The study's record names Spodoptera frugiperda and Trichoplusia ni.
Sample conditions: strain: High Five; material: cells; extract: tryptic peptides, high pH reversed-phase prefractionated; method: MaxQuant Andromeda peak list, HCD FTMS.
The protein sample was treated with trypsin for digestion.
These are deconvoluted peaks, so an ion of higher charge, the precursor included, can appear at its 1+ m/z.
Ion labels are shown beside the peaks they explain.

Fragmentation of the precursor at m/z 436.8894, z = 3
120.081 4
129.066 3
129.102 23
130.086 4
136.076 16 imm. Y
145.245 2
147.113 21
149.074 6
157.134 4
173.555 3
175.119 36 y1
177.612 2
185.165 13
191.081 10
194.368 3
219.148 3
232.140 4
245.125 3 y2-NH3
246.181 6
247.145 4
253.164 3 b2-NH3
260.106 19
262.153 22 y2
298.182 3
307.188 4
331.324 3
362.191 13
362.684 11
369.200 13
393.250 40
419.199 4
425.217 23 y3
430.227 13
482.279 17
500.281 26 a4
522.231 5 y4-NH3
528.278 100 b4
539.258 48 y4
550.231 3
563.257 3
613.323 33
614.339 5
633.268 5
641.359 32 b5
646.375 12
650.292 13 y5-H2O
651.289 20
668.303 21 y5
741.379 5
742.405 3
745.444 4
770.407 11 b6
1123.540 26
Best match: LREEIENYSR
Conf.: very strong
Other possibilities: nothing close
Modifications: none; Elemental formula: C55H89N17O20; Precursor error: -0.5 ppm; Explained intensity: 49%; Cleavages seen: 6 of 9; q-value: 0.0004; Protein match: Serine hydroxymethyltransferase (LOC113491873, A0A7E5V9B9); Protein positions: 497-506; Taxon: Trichoplusia ni; Observed mass: 1307.646 Da; Order taken from the database: L1-E4